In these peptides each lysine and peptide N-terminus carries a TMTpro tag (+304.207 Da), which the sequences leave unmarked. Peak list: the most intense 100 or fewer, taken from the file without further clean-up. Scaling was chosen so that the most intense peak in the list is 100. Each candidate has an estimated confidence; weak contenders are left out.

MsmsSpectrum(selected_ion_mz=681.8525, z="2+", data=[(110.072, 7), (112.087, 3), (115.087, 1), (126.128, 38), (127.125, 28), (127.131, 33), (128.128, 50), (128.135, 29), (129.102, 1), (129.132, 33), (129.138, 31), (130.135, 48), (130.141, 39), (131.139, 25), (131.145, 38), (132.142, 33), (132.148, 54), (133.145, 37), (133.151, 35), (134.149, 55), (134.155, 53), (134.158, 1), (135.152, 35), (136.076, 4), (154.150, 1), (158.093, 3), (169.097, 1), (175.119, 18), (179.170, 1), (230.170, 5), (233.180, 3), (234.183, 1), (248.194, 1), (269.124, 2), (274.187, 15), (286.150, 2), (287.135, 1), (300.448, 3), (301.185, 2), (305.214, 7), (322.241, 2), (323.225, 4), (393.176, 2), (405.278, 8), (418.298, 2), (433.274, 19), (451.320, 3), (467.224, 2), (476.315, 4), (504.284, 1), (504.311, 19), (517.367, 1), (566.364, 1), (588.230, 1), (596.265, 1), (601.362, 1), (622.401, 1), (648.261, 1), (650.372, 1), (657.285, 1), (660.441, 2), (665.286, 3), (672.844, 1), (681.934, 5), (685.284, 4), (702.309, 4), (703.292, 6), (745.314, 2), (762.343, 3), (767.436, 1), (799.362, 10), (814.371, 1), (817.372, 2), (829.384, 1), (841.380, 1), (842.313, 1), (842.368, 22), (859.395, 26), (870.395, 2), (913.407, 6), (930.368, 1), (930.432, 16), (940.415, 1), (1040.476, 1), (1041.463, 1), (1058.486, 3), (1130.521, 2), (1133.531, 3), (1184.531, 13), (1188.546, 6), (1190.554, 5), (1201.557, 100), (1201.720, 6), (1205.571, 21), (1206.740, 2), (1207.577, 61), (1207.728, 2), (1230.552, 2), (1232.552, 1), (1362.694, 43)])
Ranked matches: {"QAPPS[Dehydrated]EYER": 0.85}
Calculated mass: 1361.6900 Da | Precursor mass error: +0.3 ppm | Matched intensity: 74% | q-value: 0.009 | Stretches of unproven order: Y7-E8
What each peak is: 112.087 is R-NH3 immonium, 126.128 is reporter ion, 127.125 is reporter ion, 127.131 is reporter ion, 128.128 is reporter ion, 128.135 is reporter ion, 129.132 is reporter ion, 129.138 is reporter ion, 130.135 is reporter ion, 130.141 is reporter ion, 131.139 is reporter ion, 131.145 is reporter ion, 132.142 is reporter ion, 132.148 is reporter ion, 133.145 is reporter ion, 133.151 is reporter ion, 134.149 is reporter ion, 134.155 is reporter ion, 134.158 is reporter ion, 135.152 is reporter ion, 136.076 is Y immonium, 158.093 is y1-NH3, 175.119 is y1, 286.150 is y2-H2O, 287.135 is y2-NH3, 305.214 is whole tag, 393.176 is internal-PPS[Dehydrated]E, 405.278 is a1, 433.274 is b1, 467.224 is y3, 476.315 is a2, 504.311 is b2, 588.230 is internal-PS[Dehydrated]EYE, 596.265 is y4, 601.362 is b3, 648.261 is y5-NH3, 665.286 is y5, 672.844 is precursor-H2O²⁺, 685.284 is internal-PPS[Dehydrated]EYE, 745.314 is y6-NH3, 762.343 is y6, 767.436 is b5, 841.380 is y7-H2O, 842.368 is y7-NH3, 859.395 is y7, 913.407 is y8-NH3, 930.432 is y8, 1362.694 is precursor

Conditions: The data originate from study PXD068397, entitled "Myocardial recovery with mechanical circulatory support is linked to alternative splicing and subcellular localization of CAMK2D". Source species: Homo sapiens. Proteolytic enzyme: trypsin. Spectra were acquired on Q Exactive HF-X. Multiply charged fragments may be listed at their singly charged m/z, since the data were charge-deconvoluted.